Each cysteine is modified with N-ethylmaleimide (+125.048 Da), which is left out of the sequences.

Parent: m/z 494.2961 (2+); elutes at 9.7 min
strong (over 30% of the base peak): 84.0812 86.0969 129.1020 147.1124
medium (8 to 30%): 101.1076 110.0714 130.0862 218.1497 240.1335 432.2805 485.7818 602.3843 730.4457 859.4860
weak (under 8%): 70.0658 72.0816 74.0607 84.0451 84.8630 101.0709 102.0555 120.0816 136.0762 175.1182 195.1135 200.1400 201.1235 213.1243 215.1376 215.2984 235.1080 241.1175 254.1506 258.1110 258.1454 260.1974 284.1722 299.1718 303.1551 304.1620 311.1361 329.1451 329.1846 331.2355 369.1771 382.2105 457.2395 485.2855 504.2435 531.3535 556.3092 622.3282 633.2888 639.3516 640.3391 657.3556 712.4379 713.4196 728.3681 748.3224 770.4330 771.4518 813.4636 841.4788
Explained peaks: {"y1": 147.1124, "y2": 218.1497, "y3": 331.2355, "y4": 432.2805, "y5": 531.3535, "y6": 602.3843, "y7": 730.4457, "y8": 859.4860, "b2": 258.1454, "b4": 457.2395, "b5": 556.3092, "b6": 657.3556, "b6(2+)": 329.1846, "b7": 770.4330, "b8": 841.4788, "y1-18": 129.1020, "y1-17": 130.0862, "y2-18": 200.1400, "y2-17": 201.1235, "y7-18": 712.4379, "y7-17": 713.4196, "b2-18": 240.1335, "b2-17": 241.1175, "b3-17": 369.1771, "b6-18": 639.3516, "a1": 101.1076, "precursor-18(2+)": 485.2855, "precursor-17(2+)": 485.7818, "int(TL)": 215.1376, "int(QAV)": 299.1718, "int(EQA-18)": 311.1361, "int(EQA)": 329.1451, "imm. V": 72.0816, "imm. T": 74.0607, "imm. E-18": 84.0451, "imm. K-17": 84.0812, "imm. L/I": 86.0969, "imm. Q": 101.0709, "imm. E": 102.0555}
Potential peptides:
* KEQAVTLAK 0.99
PTMs: none
Elemental formula: C43H78N12O14
Monoisotopic mass: 986.5760 Da
Precursor error: +1.6 ppm
Share of listed intensity explained: 85%
Backbone bonds with an ion: 8 of 8
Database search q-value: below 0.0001
Observed mass: 986.578 Da
Order not fixed by the main ion series: none

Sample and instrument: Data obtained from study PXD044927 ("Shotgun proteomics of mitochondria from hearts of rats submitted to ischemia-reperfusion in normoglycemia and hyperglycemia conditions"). organism=Rattus norvegicus. The sample: material: cardiac mitochondria; treatment: ex vivo ischemia-reperfusion; medium: hyperglycemic Krebs-Henseleit buffer. Enzyme: trypsin. The measurements were made on Q Exactive HF.